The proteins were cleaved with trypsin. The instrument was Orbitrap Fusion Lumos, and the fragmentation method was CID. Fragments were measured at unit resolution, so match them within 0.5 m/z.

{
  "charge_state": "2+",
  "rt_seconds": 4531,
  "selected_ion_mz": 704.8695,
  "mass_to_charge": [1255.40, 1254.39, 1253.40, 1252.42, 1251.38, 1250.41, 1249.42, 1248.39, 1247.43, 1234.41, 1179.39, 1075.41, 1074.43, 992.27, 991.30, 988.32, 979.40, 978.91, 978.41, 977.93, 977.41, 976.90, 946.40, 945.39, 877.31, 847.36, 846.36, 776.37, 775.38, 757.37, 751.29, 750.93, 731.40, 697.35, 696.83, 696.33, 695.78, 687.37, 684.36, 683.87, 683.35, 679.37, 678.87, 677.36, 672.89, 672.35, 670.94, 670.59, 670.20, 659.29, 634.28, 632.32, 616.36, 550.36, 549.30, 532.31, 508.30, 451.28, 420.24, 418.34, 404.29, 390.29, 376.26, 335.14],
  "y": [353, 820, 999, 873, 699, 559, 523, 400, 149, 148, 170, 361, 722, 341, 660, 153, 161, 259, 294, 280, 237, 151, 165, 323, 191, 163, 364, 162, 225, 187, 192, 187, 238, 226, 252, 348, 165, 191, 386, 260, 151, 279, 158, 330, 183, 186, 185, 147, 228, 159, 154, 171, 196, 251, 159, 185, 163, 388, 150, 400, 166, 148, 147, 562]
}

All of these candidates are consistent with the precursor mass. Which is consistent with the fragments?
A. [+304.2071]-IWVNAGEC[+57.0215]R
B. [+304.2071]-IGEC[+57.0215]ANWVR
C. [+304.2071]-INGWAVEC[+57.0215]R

C

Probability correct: 0.99
Fragment matches: 335.14 (y2) | 390.29 (a1) | 418.34 (b1) | 532.31 (b2) | 634.28 (y5) | 695.78 (precursor-H2O++) | 757.37 (b4-H2O) | 775.38 (b4) | 846.36 (b5) | 847.36 (b5 M+1) | 877.31 (y7) | 945.39 (b6) | 946.40 (b6 M+1) | 991.30 (y8) | 992.27 (y8 M+1) | 1074.43 (b7) | 1075.41 (b7 M+1) | 1234.41 (b8)